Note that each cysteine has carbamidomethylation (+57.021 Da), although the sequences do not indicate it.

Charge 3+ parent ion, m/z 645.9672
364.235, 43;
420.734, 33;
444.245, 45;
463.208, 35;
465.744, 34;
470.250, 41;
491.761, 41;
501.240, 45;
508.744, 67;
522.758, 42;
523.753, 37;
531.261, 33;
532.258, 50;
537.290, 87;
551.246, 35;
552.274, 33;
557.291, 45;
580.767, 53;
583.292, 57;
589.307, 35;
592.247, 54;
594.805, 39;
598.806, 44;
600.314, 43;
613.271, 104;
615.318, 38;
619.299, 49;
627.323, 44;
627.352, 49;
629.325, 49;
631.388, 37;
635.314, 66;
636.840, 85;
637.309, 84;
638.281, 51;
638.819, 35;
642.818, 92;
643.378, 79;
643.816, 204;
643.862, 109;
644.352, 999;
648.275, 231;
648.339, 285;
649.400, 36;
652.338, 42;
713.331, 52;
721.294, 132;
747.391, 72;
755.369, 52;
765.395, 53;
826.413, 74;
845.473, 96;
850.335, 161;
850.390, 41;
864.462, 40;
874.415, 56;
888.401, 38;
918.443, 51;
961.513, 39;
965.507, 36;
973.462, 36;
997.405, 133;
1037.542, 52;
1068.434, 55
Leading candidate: DRKPEEIAFEEECQR
Posterior probability: 90%
Modifications: only the fixed ones
Chemical formula: C80H126N24O30S
Theoretical neutral mass: 1934.8792 Da
Bonds covered: 7 of 14
Order not fixed by the main ion series: D1-E6, C13-R15
Fragment ions: 463.21 (y3+ +CQR), 592.25 (y4+ +E), 721.29 (y5+ +E), 850.34 (y6+ +E), 997.41 (y7+ +F), 1068.43 (y8+ +A), 755.37 (b6+), 470.25 (b8++ +IA)

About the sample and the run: Source organism: Arabidopsis thaliana. The sample: extract: IgG bead affinity purification, in-gel tryptic digest. The peptides result from digestion with trypsin. These spectra were measured on maXis.